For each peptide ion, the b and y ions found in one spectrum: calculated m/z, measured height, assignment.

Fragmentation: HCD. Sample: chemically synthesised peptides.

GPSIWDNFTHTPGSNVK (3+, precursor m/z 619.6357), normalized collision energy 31
1) 147.113   150 [y1]
2) 155.081   350 [b2]
3) 242.114   510 [b3]
4) 246.181   60 [y2]
5) 301.169   30 [y6^2]
6) 355.198   50 [b4]
7) 360.224   30 [y3]
8) 420.222   50 [y8^2]
9) 447.256   20 [y4]
10) 470.746   40 [y9^2]
11) 504.278   50 [y5]
12) 541.277   30 [b5]
13) 544.280   40 [y10^2]
14) 578.265   10 [b10^2]
15) 601.330   870 [y6]
16) 628.788   10 [b11^2]
17) 656.304   20 [b6]
18) 658.815   330 [y12^2]
19) 677.315   10 [b12^2]
20) 702.378   270 [y7]
21) 751.855   1000 [y13^2]
22) 808.397   190 [y14^2]
23) 839.437   180 [y8]
24) 851.913   310 [y15^2]
25) 940.485   160 [y9]
26) 1087.553   50 [y10]
27) 1201.596   40 [y11]
28) 1316.623   50 [y12]
29) 1502.702   20 [y13]

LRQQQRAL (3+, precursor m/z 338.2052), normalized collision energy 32
1) 132.102   438 [y1]
2) 199.629   125 [b3^2]
3) 203.139   229 [y2]
4) 263.658   62 [b4^2]
5) 270.192   938 [b2]
6) 359.240   979 [y3]
7) 398.251   417 [b3]
8) 405.738   458 [b6^2]
9) 450.262   958 [y7^2]
10) 487.299   1000 [y4]
11) 526.310   250 [b4]
12) 615.357   167 [y5]
13) 654.368   125 [b5]
14) 743.416   104 [y6]

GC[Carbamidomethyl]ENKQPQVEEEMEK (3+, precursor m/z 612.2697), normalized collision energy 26
1) 147.113   70 [y1]
2) 218.059   550 [b2]
3) 276.155   50 [y2]
4) 347.102   90 [b3]
5) 359.153   60 [b6^2]
6) 407.196   100 [y3]
7) 407.679   150 [b7^2]
8) 447.200   60 [y7^2]
9) 461.145   50 [b4]
10) 471.709   220 [b8^2]
11) 521.243   130 [b9^2]
12) 536.238   100 [y4]
13) 559.755   1000 [y9^2]
14) 585.764   10 [b10^2]
15) 589.240   150 [b5]
16) 665.281   230 [y5]
17) 687.832   180 [y11^2]
18) 717.298   890 [b6]
19) 744.854   430 [y12^2]
20) 794.324   800 [y6]
21) 809.375   980 [y13^2]
22) 814.351   80 [b7]
23) 893.392   960 [y7]
24) 942.410   110 [b8]
25) 1021.451   110 [y8]
26) 1041.478   10 [b9]
27) 1118.503   510 [y9]
28) 1246.562   60 [y10]

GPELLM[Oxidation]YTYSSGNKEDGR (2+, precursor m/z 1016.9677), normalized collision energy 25
1) 155.081   60 [b2]
2) 175.119   70 [y1]
3) 232.140   1000 [y2]
4) 284.124   200 [b3]
5) 347.167   240 [y3]
6) 397.208   220 [b4]
7) 476.210   260 [y4]
8) 510.292   310 [b5]
9) 604.305   130 [y5]
10) 657.328   320 [b6]
11) 718.348   80 [y6]
12) 762.325   230 [y13^2]
13) 775.369   240 [y7]
14) 818.867   470 [y14^2]
15) 820.391   270 [b7]
16) 862.401   310 [y8]
17) 875.409   680 [y15^2]
18) 921.439   170 [b8]
19) 939.931   210 [y16^2]
20) 949.433   700 [y9]
21) 988.457   150 [y17^2]
22) 1084.502   80 [b9]
23) 1112.497   660 [y10]
24) 1171.534   100 [b10]
25) 1213.544   770 [y11]
26) 1376.608   810 [y12]
27) 1523.643   530 [y13]
28) 1557.725   90 [b14]
29) 1636.727   140 [y14]
30) 1686.768   140 [b15]
31) 1801.795   540 [b16]

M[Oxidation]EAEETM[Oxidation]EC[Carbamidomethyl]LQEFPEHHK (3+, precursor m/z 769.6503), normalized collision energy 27
1) 147.113   110 [y1]
2) 277.085   500 [b2]
3) 284.172   90 [y2]
4) 348.122   340 [b3]
5) 397.701   80 [y6^2]
6) 477.165   90 [b4]
7) 606.208   60 [b5]
8) 647.326   470 [y5]
9) 727.330   310 [y11^2]
10) 794.394   330 [y6]
11) 800.848   90 [y12^2]
12) 851.372   270 [y13^2]
13) 915.893   550 [y14^2]
14) 923.437   320 [y7]
15) 980.414   770 [y15^2]
16) 1015.933   1000 [y16^2]
17) 1051.496   200 [y8]
18) 1143.364   70 [b9]
19) 1164.580   60 [y9]

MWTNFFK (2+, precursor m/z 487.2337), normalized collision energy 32
1) 147.113   120 [y1]
2) 294.181   280 [y2]
3) 318.127   130 [b2]
4) 421.713   10 [y6^2]
5) 441.250   200 [y3]
6) 555.293   180 [y4]
7) 656.340   1000 [y5]
8) 680.286   20 [b5]
9) 842.420   660 [y6]

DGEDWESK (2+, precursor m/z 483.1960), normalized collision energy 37
1) 147.113   450 [y1]
2) 173.056   360 [b2]
3) 234.145   1000 [y2]
4) 363.187   280 [y3]
5) 417.125   60 [b4]
6) 549.267   340 [y4]
7) 664.294   400 [y5]
8) 793.336   90 [y6]
9) 850.358   200 [y7]

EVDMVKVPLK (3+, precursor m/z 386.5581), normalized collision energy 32
1) 147.113   490 [y1]
2) 179.128   80 [y3^2]
3) 229.118   30 [b2]
4) 260.197   220 [y2]
5) 292.710   40 [y5^2]
6) 342.244   80 [y6^2]
7) 344.145   20 [b3]
8) 357.250   1000 [y3]
9) 407.765   90 [y7^2]
10) 456.318   240 [y4]
11) 465.278   170 [y8^2]
12) 514.812   10 [y9^2]
13) 584.413   230 [y5]
14) 683.481   200 [y6]
15) 814.522   10 [y7]

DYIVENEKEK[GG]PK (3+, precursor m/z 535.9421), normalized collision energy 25
1) 244.166   20 [y2]
2) 279.098   160 [b2]
3) 392.182   30 [b3]
4) 486.303   10 [y3]
5) 493.767   30 [y7^2]
6) 558.288   130 [y8^2]
7) 607.822   680 [y9^2]
8) 615.346   10 [y4]
9) 664.364   1000 [y10^2]
10) 745.896   10 [y11^2]
11) 986.527   10 [y7]
12) 1115.569   10 [y8]

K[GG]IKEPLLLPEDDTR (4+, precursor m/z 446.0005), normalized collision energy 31
1) 175.119   110 [y1]
2) 253.614   20 [y4^2]
3) 276.167   1000 [y2]
4) 307.187   40 [b4^2]
5) 355.713   50 [b5^2]
6) 366.662   460 [y6^2]
7) 391.194   280 [y3]
8) 412.255   160 [b6^2]
9) 423.204   20 [y7^2]
10) 468.797   170 [b7^2]
11) 484.324   70 [b3]
12) 506.221   610 [y4]
13) 525.340   70 [b8^2]
14) 573.866   20 [b9^2]
15) 613.367   150 [b4]
16) 635.263   360 [y5]
17) 710.420   60 [b5]
18) 732.316   750 [y6]
19) 823.504   390 [b6]
20) 845.400   80 [y7]
21) 936.588   380 [b7]
22) 958.484   70 [y8]
23) 1049.672   50 [b8]

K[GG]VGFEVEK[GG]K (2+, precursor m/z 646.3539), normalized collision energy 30
1) 147.113   70 [y1]
2) 342.214   160 [b2]
3) 389.251   210 [y2]
4) 399.235   50 [b3]
5) 518.293   140 [y3]
6) 546.303   50 [b4]
7) 617.362   110 [y4]
8) 746.404   80 [y5]
9) 774.414   30 [b6]
10) 893.473   90 [y6]
11) 903.457   60 [b7]
12) 950.494   1000 [y7]
13) 1049.563   140 [y8]
14) 1145.595   40 [b8]

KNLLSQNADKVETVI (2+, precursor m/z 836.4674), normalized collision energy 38
1) 132.102   143 [y1]
2) 231.170   452 [y2]
3) 243.145   572 [b2]
4) 356.229   762 [b3]
5) 469.313   667 [b4]
6) 556.345   214 [b5]
7) 606.341   191 [b11^2]
8) 670.862   167 [b12^2]
9) 684.404   238 [b6]
10) 869.484   310 [b8]
11) 984.511   1000 [b9]
12) 1112.606   262 [b10]

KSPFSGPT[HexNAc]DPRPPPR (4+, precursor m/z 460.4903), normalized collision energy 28
1) 216.134   10 [b2]
2) 360.219   1000 [y6^2]
3) 466.277   50 [y4]
4) 719.431   40 [y6]

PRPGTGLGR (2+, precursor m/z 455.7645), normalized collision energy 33
1) 175.119   727 [y1]
2) 254.161   91 [b2]
3) 283.656   114 [b6^2]
4) 329.188   273 [y7^2]
5) 560.315   205 [y6]
6) 566.305   341 [b6]
7) 657.368   1000 [y7]
8) 679.389   295 [b7]
9) 736.410   432 [b8]